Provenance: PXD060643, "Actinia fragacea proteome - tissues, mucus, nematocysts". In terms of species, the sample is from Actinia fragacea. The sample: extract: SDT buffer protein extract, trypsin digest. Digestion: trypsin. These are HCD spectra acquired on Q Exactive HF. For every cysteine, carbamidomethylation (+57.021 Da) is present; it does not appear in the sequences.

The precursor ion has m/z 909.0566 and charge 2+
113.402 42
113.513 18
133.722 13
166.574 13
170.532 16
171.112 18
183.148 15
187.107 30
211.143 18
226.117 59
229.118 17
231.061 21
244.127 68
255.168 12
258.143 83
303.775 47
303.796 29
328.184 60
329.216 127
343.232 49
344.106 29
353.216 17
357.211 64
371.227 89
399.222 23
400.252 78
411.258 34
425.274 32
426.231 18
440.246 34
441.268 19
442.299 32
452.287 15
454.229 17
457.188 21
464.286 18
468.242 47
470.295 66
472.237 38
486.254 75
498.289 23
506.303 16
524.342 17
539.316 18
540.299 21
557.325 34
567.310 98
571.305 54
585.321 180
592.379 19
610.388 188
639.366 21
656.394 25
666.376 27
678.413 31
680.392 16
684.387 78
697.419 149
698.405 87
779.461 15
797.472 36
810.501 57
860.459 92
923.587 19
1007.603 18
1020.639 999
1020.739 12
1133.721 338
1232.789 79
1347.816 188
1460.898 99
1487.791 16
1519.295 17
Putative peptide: VSGLLDVLPILSPLGPVK, probability 99%
PTMs: none
Formula: C86H149N19O23
Monoisotopic mass: 1816.1074 Da
Explained intensity: 79%
Order not fixed by the main ion series: V1-S2, P13-L14, P16-K18
Peak annotations:
y3: 343.23
y4: 400.25
y6: 610.39
y7: 697.42
y8: 810.50
y9: 923.59
y10: 1020.64
y11: 1133.72
y12: 1232.79
y13: 1347.82
y14: 1460.90
b2: 187.11
b3: 244.13
b4: 357.21
b5: 470.30
b6: 585.32
b7: 684.39
b8: 797.47
b10: 1007.60
y7-NH3: 680.39
b3-H2O: 226.12
b5-H2O: 452.29
b6-H2O: 567.31
b7-H2O: 666.38
b8-H2O: 779.46
a4: 329.22
a5: 442.30
a6: 557.33
a7: 656.39
internal GL: 171.11
internal LP-CO: 183.15
internal LP: 211.14
internal LD: 229.12
internal SGL: 258.14
internal LDV: 328.18
internal SGLL: 371.23
internal GLLD: 399.22
internal PILS: 411.26
internal LLDV: 441.27
internal PLGPV: 464.29